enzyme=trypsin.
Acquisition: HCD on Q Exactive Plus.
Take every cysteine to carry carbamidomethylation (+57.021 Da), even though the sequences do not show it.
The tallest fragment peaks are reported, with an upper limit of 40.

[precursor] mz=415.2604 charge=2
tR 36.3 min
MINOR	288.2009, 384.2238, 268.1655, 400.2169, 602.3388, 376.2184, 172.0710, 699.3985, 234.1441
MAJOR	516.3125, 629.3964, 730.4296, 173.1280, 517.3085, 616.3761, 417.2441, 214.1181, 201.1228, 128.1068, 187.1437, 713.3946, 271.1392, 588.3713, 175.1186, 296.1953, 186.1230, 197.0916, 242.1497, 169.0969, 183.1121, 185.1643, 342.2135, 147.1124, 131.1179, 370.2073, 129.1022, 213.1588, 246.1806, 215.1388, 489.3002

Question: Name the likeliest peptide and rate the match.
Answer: VTIVGNVK 99%

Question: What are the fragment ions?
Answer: 516.31 = y5, 629.40 = y6, 173.13 = a2, 417.24 = y4, 201.12 = b2, 271.14 = internal VGN, 296.20 = b3-H2O, 183.11 = b2-H2O, 342.21 = y3-H2O, 147.11 = y1, 370.21 = internal VGNV, 129.10 = y1-H2O, 246.18 = y2, 384.22 = internal IVGN, 400.22 = y4-NH3

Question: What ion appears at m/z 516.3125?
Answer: m/z 516.3125 = y5; the last 5 residues (VGNVK), charge 1+.